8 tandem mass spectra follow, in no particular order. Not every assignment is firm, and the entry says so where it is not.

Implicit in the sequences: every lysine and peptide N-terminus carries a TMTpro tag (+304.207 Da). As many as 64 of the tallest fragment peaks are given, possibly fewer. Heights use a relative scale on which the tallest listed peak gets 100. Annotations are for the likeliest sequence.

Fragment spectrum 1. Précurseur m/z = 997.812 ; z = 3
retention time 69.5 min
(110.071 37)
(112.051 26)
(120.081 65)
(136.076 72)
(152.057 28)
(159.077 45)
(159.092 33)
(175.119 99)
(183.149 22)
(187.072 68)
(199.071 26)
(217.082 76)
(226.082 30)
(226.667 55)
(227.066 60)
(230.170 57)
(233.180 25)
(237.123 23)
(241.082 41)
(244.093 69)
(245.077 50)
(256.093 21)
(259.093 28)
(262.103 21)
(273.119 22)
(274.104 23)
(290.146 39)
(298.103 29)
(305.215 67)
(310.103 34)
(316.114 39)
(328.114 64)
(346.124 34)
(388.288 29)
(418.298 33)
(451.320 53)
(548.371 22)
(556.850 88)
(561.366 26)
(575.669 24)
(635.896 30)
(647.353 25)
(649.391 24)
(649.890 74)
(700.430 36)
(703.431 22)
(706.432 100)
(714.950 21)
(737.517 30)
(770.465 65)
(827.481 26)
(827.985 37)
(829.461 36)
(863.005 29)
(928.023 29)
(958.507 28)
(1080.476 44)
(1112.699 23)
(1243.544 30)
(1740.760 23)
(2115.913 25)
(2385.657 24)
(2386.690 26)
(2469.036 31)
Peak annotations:
262.10 → y2
737.52 → b1
1112.70 → b4
556.85 → b4 2+
649.89 → b5 2+
706.43 → b6 2+
770.47 → b7 2+
827.48 → b8 2+
863.01 → b9 2+
244.09 → y2-H2O
245.08 → y2-NH3
256.09 → internal SEG-H2O
274.10 → internal SEG
298.10 → internal EGE-H2O
316.11 → internal EGE
328.11 → internal EES-H2O
346.12 → internal EES
120.08 → imm F
159.09 → imm W
305.22 → whole tag
827.99 → b8 2+ isotope
Top hit: KFVEWLQNAEEESESEGEEN (confidence 90%)
Chemical formula: C117[13C]14H197N27[15N]4O48
Backbone bonds with an ion: 8 of 19
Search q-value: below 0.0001
Order not shown by the fragments: F2-E4, E10-E18, E19-N20

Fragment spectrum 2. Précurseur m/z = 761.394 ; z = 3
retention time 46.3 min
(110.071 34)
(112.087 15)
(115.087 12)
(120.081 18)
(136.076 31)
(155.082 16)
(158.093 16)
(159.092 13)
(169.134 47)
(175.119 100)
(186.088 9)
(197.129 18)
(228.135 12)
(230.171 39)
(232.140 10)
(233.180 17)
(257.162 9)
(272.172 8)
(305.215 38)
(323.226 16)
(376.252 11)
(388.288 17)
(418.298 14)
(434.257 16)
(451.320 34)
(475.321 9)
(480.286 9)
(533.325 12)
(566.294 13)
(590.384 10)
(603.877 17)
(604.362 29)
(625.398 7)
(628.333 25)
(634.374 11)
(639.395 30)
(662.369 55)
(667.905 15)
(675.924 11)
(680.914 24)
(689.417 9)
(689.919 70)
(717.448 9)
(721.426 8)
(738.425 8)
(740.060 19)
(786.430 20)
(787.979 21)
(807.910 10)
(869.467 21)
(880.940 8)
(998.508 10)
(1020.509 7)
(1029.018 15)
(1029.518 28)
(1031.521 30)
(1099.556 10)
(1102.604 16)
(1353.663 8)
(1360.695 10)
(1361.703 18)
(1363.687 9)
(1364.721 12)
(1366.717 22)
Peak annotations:
175.12 → y1
786.43 → y7
376.25 → b1
475.32 → b2
604.36 → b3
717.45 → b4
158.09 → y1-NH3
257.16 → y2-NH3
869.47 → y8-CH4SO
998.51 → y9-CH4SO
1099.56 → y10-CH4SO
740.06 → precursor-CH4SO 3+
112.09 → imm R-NH3
305.22 → whole tag
Top hit: AVELMDRTEM(+15.99)PCQALVR (confidence 60%); else AVELM(+15.99)DRTEMPCQALVR (confidence 25%)

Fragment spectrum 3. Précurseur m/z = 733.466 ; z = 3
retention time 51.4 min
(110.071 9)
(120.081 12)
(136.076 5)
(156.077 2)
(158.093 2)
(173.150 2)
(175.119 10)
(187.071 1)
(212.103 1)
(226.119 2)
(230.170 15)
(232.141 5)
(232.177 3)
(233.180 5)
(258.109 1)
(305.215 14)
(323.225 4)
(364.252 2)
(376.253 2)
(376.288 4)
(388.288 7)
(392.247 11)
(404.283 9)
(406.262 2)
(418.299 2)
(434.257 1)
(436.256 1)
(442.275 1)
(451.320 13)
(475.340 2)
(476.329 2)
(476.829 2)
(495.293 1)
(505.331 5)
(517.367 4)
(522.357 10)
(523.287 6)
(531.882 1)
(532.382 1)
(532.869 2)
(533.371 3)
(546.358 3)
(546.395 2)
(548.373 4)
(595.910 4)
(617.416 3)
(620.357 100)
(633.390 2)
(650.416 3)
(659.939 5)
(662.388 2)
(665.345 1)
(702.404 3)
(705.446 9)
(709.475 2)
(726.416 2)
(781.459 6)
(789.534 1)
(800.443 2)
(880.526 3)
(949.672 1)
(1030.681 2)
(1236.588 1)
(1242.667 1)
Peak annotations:
451.32 → y1
522.36 → y2
650.42 → y3
781.46 → y4
880.53 → y5
404.28 → b1
517.37 → b2
949.67 → b3
475.34 → b3 2+
531.88 → b4 2+
595.91 → b5 2+
659.94 → b6 2+
709.48 → b7 2+
505.33 → y2-NH3
633.39 → y3-NH3
376.29 → a1
305.22 → whole tag
532.38 → b4 2+ isotope
Top hit: VLKLQQVMQAK (confidence 99%)
Chemical formula: C81[13C]21H179N19[15N]6O24S
Backbone bonds with an ion: 10 of 10
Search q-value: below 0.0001
Order not shown by the fragments: none

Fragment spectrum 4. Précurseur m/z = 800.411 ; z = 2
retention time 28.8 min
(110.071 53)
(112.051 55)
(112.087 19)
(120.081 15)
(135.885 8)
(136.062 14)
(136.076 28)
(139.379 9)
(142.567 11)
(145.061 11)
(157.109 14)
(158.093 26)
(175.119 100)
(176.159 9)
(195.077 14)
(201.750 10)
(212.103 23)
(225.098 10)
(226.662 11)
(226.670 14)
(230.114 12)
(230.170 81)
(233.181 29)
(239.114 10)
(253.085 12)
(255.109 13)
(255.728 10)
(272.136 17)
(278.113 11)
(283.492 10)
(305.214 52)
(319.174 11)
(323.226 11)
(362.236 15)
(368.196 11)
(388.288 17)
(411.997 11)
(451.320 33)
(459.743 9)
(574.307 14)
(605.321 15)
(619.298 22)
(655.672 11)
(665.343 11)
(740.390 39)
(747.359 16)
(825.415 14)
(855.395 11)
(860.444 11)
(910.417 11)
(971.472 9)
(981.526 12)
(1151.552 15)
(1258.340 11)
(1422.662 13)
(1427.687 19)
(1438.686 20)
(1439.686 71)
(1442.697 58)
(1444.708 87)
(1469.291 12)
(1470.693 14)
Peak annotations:
175.12 → y1
619.30 → y5
747.36 → y6
860.44 → y7
1151.55 → y9
362.24 → b1
740.39 → b4
981.53 → b6
157.11 → y1-H2O
158.09 → y1-NH3
272.14 → y2-NH3
971.47 → y8-NH3
112.09 → imm R-NH3
136.08 → imm Y
305.21 → whole tag
Top hit: GSYQLQAQMNR (confidence 99%)
Chemical formula: C61[13C]7H111N19[15N]2O21S
Backbone bonds with an ion: 6 of 10
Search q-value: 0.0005
Order not shown by the fragments: Y3-Q4, A7-N10

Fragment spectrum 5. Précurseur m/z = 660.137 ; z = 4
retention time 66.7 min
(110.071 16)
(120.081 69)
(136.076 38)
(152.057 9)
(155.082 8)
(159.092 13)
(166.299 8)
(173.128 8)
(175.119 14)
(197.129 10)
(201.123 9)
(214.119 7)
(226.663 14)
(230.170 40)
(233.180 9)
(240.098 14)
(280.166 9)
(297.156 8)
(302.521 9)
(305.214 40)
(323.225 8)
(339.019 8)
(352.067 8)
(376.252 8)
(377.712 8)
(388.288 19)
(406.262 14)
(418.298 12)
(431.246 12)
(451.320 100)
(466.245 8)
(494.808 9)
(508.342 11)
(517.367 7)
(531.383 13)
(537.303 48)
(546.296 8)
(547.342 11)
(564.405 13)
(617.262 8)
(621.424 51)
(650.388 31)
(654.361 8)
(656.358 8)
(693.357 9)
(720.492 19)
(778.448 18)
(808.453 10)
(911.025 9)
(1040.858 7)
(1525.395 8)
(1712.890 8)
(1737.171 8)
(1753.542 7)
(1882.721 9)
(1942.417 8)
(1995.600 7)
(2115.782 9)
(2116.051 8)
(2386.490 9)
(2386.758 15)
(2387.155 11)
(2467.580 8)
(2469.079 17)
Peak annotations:
451.32 → y1
564.41 → y2
621.42 → y3
720.49 → y4
406.26 → b1
537.30 → b2
650.39 → b3
778.45 → b4
305.21 → whole tag
Top hit: TMIQQQGGSIVNVGSIVGLK (confidence 90%)
Chemical formula: C103[13C]14H203N27[15N]4O34S
Backbone bonds with an ion: 8 of 19
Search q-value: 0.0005
Order not shown by the fragments: Q5-I16

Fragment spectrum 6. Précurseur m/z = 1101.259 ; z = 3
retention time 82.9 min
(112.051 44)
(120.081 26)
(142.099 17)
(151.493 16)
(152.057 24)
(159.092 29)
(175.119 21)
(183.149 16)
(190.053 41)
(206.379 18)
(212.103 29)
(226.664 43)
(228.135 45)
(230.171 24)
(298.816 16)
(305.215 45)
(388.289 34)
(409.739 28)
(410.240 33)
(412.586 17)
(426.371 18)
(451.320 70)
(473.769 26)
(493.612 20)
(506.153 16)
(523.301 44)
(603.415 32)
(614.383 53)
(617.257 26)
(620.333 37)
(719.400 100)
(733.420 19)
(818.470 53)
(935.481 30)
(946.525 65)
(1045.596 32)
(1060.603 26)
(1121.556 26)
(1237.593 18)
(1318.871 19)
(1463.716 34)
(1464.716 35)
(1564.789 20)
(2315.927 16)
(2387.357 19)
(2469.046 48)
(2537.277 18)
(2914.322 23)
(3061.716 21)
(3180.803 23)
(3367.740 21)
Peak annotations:
451.32 → y1
614.38 → y2
620.33 → b3
719.40 → b4
818.47 → b5
946.53 → b6
1045.60 → b7
120.08 → imm F
305.22 → whole tag
Top hit: NNSVVQVLLAAGADPNLGDDFSSVYK (confidence 90%)
Chemical formula: C134[13C]14H235N33[15N]4O47
Backbone bonds with an ion: 7 of 25
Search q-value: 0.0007
Order not shown by the fragments: N1-S3, L8-V24

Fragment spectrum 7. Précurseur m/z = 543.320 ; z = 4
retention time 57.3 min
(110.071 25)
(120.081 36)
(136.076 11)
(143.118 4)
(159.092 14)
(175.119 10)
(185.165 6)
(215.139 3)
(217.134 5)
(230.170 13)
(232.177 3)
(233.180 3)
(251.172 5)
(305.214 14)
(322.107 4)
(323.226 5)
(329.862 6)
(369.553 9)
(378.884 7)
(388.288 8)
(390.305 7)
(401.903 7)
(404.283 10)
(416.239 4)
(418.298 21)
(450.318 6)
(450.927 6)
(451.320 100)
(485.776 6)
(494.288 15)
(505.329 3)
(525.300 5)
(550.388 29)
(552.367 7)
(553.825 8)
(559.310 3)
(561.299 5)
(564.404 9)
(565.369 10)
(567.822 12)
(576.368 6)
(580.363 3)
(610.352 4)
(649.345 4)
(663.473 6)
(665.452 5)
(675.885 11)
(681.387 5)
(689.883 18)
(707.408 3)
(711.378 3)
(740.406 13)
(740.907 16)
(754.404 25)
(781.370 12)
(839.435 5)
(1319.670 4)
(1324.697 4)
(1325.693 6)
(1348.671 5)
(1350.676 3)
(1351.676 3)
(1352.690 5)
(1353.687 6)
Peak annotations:
451.32 → y1
550.39 → y2
663.47 → y3
418.30 → b1
565.37 → b2
416.24 → b4 2+
494.29 → b5 2+
329.86 → b5 3+
567.82 → b6 2+
378.88 → b6 3+
689.88 → b8 2+
754.40 → b9 2+
485.78 → b5-NH3 2+
559.31 → b6-NH3 2+
390.31 → a1
110.07 → imm H
120.08 → imm F
305.21 → whole tag
Top hit: IFHERFPFELVK (confidence 50%); else IFHERFPFEIVK (confidence 50%)

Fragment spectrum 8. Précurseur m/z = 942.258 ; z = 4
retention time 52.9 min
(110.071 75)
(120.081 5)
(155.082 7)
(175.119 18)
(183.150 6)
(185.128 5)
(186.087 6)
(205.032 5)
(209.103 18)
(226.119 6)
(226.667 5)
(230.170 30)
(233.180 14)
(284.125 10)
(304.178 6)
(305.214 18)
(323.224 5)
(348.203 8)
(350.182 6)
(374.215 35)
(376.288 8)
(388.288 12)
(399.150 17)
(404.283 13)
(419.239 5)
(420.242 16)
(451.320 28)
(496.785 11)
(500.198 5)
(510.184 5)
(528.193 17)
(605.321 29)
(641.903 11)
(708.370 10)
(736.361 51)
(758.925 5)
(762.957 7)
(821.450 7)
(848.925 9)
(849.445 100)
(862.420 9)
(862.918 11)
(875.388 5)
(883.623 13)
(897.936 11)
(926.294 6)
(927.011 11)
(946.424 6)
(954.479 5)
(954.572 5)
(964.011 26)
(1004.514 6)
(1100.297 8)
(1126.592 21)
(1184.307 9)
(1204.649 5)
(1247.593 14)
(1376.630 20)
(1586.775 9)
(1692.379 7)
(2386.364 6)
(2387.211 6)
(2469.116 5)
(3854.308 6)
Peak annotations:
451.32 → y1
883.62 → y2
420.24 → b1
605.32 → b3
736.36 → b4
849.45 → b5
1247.59 → b9
1376.63 → b10
1586.78 → b12
862.42 → b13 2+
897.94 → b14 2+
954.48 → b15 2+
708.37 → a4
821.45 → a5
155.08 → internal PG
185.13 → internal AL
186.09 → internal GQ
209.10 → internal HA
284.13 → internal PGE
348.20 → internal PLH
399.15 → internal PGED
419.24 → internal PLHA
528.19 → internal PGEDE
110.07 → imm H
305.21 → whole tag
862.92 → b13 2+ isotope
Top hit: DGQMLPGEDEPLHALVTANTM(+15.99)ENVKK (confidence 90%)
Chemical formula: C144[13C]21H272N36[15N]6O52S2
Backbone bonds with an ion: 12 of 25
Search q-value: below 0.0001
Order not shown by the fragments: G2-Q3, P6-D9, P11-L12, V16-V24

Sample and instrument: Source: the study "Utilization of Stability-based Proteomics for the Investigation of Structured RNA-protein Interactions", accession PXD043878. The biological source of the sample is Homo sapiens. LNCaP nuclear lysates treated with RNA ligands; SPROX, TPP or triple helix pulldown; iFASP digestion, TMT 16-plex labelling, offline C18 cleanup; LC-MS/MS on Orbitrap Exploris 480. The sample: strain: LNCaP; material: nuclear lysate. The protease here was trypsin. These are HCD spectra acquired on Orbitrap Exploris 480.